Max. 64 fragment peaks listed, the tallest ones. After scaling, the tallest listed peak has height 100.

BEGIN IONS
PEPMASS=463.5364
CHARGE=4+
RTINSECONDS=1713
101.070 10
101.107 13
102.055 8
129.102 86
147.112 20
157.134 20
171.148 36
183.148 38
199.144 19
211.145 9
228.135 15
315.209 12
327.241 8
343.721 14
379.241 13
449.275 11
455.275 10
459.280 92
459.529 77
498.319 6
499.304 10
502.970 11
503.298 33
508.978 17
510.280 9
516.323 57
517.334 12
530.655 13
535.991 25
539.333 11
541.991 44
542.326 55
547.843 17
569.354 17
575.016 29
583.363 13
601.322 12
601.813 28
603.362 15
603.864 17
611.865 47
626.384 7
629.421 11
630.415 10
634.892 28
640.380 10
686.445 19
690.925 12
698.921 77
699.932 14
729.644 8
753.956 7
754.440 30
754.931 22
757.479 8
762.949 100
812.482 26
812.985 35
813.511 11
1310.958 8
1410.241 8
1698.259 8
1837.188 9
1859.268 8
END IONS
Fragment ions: 101.070: imm Q, 101.107: a1, 102.055: imm E, 129.102: y1-H2O, 147.112: y1, 171.148: int VV-CO, 199.144: int VV, 211.145: b2-NH3, 228.135: int VQ, 315.209: y5^2, 327.241: b3, 343.721: y6^2, 379.241: y7^2, 459.280: parent-NH3^4, 459.529: parent-NH3^4 13C, 498.319: y4-H2O, 499.304: y4-NH3, 508.978: y13^3, 516.323: y4, 535.991: b14^3, 539.333: b9-NH3^2, 541.991: y14^3, 542.326: y14^3 13C, 547.843: b9^2, 569.354: y10-H2O^2, 575.016: y15^3, 583.363: b5, 603.362: b11-NH3^2, 603.864: b11-NH3^2 13C, 611.865: b11^2, 626.384: y11-NH3^2, 629.421: y5, 634.892: y11^2, 698.921: y12^2, 753.956: y13-H2O^2, 754.440: y13-NH3^2, 757.479: y7, 762.949: y13^2, 812.482: y14^2, 812.985: y14^2 13C
Call: KVVQQLRLEAGLNRVK [high]
Calculated monoisotopic mass: 1850.1214 Da
Observed mass: 1850.116 Da

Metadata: The sample originates from Homo sapiens. Digested with trypsin. Fragmentation type: HCD.